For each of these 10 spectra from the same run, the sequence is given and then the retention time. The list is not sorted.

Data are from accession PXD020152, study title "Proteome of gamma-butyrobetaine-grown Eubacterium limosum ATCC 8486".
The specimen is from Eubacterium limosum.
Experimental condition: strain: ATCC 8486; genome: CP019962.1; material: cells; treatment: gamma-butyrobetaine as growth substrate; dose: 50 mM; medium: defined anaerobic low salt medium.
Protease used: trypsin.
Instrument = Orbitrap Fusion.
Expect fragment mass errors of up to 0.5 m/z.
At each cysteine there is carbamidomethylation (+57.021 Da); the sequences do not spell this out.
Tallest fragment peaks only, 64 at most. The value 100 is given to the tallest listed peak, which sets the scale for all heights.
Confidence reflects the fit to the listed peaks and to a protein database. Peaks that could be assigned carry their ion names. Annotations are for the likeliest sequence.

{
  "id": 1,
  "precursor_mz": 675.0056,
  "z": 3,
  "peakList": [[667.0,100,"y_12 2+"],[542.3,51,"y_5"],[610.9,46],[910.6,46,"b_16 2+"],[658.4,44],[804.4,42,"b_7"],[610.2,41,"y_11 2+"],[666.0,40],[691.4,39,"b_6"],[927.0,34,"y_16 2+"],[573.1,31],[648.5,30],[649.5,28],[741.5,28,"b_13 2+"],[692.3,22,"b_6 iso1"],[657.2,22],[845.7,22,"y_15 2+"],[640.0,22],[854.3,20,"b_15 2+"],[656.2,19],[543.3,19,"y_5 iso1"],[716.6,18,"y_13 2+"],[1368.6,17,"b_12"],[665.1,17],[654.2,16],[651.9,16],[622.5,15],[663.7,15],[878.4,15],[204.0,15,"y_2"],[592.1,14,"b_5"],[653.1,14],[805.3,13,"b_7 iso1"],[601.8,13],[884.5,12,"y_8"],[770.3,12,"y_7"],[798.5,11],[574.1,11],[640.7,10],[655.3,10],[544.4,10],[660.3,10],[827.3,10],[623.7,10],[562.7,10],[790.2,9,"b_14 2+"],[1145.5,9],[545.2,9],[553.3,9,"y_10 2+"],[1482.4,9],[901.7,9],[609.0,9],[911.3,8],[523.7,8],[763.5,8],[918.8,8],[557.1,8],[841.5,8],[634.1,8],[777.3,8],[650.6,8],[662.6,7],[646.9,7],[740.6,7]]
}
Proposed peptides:
1. GLYEEVIDGYNDLPQIGK [secure, 99%]
RT: 37.1 min

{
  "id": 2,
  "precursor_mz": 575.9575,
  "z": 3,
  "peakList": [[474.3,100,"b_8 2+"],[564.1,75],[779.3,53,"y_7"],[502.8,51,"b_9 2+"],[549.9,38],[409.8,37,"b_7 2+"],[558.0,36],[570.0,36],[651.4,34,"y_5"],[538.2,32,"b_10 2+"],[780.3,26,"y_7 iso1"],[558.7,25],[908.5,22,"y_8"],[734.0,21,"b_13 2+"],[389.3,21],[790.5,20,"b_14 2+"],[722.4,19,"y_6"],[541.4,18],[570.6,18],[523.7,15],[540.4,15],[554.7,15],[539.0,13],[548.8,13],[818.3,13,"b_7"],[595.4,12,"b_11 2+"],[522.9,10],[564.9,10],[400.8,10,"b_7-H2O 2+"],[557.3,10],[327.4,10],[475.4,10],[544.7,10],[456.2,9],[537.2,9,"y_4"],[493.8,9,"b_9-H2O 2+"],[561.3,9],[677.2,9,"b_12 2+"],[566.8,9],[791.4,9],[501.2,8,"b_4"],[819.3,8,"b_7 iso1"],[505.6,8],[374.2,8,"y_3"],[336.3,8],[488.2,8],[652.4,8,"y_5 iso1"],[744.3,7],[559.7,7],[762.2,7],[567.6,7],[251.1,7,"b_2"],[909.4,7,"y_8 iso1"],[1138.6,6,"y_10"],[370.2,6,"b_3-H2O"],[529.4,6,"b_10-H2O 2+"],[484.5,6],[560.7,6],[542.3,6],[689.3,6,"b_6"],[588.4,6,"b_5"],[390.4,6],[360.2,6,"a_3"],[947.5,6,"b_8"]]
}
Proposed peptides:
1. HIHLSTEEGANYNLK [secure, 99%]
RT: 24.3 min

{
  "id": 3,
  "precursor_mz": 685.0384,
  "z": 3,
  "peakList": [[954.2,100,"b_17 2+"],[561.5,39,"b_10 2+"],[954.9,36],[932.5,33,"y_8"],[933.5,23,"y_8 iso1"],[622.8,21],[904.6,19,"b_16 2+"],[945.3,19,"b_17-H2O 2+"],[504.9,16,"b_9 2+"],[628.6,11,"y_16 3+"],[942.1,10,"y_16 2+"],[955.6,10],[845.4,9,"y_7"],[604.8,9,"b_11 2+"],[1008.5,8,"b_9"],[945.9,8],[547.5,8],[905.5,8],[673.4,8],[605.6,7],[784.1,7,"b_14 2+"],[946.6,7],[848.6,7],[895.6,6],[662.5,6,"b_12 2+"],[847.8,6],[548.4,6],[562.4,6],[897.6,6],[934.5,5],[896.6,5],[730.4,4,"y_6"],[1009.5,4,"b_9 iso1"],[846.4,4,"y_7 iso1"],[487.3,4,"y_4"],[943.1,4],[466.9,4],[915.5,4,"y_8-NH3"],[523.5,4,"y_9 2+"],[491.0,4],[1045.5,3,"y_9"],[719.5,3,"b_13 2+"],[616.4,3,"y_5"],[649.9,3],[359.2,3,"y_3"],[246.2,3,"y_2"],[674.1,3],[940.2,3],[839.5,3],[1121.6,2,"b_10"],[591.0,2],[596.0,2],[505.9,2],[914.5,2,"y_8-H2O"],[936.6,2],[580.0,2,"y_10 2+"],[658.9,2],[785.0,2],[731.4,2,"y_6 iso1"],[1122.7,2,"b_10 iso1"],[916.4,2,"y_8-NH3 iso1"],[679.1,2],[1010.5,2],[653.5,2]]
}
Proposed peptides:
1. GIPTHFIELLSDNEQLVK [secure, 99%]
RT: 35.8 min

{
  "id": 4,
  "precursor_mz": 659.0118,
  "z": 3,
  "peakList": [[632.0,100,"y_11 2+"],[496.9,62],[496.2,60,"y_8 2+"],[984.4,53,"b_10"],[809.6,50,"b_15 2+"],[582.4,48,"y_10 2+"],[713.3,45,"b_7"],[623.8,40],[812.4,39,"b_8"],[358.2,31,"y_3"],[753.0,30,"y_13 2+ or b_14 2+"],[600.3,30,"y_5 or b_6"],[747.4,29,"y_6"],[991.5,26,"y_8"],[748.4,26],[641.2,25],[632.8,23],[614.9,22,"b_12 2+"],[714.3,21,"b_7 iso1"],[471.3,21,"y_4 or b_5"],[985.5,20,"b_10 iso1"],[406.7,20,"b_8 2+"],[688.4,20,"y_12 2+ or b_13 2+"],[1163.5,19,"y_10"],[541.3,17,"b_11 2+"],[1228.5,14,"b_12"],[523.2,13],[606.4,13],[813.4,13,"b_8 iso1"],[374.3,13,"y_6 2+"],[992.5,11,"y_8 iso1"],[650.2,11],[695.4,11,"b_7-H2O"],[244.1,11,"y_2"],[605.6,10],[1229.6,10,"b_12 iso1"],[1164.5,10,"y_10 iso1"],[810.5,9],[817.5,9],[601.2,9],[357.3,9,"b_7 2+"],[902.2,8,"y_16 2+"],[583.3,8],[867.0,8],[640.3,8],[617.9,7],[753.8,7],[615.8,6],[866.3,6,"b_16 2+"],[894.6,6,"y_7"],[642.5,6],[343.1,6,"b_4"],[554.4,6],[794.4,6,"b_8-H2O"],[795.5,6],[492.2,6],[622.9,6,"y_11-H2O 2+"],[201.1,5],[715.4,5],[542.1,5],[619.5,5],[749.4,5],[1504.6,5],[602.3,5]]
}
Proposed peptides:
1. TAGIQEIVGDPFFEINPK [secure, 99%]
RT: 37.4 min

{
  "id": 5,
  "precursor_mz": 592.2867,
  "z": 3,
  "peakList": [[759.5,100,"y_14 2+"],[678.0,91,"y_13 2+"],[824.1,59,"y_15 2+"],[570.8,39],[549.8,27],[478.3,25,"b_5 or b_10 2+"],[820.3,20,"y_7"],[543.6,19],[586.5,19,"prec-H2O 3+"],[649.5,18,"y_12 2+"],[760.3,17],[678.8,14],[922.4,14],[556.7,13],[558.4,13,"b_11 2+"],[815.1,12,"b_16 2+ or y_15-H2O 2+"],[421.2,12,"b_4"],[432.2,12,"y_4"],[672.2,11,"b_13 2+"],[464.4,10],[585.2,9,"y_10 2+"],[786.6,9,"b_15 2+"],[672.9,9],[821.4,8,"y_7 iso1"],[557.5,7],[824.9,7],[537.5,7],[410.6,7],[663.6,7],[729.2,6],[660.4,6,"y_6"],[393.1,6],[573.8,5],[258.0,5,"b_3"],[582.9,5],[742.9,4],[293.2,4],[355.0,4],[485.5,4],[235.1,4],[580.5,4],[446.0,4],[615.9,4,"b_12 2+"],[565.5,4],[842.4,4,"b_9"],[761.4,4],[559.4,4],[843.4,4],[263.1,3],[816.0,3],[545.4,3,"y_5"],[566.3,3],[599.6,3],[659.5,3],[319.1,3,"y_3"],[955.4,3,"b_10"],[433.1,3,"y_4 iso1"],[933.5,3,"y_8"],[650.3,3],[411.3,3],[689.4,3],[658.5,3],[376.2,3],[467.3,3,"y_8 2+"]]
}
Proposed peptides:
1. GAEYGGAHVICDLIDGK [secure, 99%]
RT: 31.4 min

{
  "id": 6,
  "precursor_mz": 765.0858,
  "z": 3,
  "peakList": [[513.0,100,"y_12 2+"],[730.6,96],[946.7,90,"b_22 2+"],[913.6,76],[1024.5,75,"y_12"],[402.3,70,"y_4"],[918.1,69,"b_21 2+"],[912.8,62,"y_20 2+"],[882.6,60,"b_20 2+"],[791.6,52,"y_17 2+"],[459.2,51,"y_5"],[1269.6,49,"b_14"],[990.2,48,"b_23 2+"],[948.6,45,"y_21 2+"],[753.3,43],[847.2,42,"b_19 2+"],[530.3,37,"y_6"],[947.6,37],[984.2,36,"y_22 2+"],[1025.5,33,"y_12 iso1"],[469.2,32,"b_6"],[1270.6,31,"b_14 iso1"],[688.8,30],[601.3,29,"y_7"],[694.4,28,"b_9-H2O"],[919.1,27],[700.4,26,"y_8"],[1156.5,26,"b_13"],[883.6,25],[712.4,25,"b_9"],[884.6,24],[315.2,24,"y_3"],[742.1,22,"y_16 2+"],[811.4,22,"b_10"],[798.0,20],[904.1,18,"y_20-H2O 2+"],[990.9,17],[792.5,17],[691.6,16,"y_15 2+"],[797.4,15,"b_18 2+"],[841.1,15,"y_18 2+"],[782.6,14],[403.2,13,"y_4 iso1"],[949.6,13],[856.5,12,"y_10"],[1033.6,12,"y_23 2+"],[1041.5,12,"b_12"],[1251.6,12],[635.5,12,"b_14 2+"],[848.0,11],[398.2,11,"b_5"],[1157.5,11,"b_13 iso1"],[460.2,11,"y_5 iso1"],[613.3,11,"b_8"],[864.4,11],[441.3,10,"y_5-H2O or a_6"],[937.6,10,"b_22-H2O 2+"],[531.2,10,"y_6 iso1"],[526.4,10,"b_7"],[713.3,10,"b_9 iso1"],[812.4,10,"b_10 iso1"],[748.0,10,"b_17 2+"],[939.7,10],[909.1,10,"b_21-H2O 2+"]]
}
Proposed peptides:
1. GAVVAAGSVVTEDIPAGVVAAGSPAK [secure, 99%]
RT: 32.2 min

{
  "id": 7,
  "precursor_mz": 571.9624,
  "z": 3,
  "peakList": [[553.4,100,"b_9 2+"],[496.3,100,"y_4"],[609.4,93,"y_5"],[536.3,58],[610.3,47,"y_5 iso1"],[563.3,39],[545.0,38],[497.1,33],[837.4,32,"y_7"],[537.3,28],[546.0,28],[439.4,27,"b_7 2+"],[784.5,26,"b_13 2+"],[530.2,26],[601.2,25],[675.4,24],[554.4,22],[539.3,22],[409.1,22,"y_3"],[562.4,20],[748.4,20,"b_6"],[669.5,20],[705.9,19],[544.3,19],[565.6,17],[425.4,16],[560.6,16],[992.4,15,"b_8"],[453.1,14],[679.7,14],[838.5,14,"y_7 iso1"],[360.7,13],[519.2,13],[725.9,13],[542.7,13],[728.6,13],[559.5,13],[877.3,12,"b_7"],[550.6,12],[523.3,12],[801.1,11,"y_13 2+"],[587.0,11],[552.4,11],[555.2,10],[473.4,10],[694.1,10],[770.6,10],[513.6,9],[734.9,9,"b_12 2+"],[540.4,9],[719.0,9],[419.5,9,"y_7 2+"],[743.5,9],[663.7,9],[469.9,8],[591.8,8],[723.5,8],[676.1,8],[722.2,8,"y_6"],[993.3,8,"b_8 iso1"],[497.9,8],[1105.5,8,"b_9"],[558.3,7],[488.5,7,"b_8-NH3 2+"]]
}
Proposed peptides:
1. LSRDEFEDLLSYVK [secure, 99%]
RT: 35.9 min

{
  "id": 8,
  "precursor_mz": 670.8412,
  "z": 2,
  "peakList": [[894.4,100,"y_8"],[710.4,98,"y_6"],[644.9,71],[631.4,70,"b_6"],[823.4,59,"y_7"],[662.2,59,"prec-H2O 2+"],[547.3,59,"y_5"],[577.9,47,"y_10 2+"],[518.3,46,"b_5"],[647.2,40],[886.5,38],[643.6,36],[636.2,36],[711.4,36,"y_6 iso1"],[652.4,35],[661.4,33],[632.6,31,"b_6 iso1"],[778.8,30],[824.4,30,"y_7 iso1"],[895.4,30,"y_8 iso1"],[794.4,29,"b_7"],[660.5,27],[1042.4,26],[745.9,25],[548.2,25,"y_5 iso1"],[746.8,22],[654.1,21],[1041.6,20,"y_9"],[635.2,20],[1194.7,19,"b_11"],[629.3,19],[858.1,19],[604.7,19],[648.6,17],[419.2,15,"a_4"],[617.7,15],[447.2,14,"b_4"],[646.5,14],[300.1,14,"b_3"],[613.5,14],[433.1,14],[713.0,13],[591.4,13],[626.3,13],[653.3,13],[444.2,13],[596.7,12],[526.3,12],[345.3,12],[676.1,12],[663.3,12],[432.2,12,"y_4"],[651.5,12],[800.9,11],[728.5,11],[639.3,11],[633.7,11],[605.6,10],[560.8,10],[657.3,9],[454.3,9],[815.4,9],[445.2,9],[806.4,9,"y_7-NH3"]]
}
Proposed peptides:
1. GELFALYDDGLK [secure, 99%]
RT: 34.2 min

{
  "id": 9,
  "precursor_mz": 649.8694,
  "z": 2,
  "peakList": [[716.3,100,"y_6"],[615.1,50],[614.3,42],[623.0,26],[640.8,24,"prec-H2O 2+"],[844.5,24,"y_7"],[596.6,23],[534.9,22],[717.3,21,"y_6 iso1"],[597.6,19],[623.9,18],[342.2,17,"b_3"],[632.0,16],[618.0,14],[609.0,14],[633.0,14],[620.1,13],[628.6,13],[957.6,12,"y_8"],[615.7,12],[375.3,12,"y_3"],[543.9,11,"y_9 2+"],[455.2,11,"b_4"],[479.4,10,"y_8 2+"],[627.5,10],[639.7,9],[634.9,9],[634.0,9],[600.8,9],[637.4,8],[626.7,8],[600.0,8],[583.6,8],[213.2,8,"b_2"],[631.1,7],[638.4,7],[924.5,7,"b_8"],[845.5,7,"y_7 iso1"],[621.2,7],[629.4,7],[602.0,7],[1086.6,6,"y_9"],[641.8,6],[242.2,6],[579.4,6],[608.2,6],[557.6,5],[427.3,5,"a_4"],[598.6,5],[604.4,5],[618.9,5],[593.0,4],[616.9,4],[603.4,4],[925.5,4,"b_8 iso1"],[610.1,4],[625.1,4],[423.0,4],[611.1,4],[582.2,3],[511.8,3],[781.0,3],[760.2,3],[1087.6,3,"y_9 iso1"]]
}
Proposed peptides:
1. VIELKPEDSIR [secure, 99%]
RT: 25.7 min

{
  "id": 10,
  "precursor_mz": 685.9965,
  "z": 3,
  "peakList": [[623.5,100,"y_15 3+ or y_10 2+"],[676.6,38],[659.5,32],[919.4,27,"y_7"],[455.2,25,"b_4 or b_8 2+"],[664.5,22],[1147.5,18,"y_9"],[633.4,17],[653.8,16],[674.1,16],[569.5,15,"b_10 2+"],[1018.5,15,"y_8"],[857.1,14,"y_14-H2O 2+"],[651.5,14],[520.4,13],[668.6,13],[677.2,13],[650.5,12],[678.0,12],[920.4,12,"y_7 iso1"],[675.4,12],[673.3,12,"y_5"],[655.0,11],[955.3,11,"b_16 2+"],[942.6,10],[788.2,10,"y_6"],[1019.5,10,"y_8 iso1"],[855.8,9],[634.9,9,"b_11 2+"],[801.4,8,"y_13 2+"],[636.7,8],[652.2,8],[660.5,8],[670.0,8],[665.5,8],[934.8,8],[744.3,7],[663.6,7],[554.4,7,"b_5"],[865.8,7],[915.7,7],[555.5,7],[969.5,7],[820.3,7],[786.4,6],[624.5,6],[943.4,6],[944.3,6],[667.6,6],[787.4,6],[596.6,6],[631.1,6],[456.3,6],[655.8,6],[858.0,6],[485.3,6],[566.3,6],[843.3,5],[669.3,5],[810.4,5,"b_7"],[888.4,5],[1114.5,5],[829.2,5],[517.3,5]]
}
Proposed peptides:
1. TSHEVQKVEVMDYEAYK [secure, 99%]
RT: 25.8 min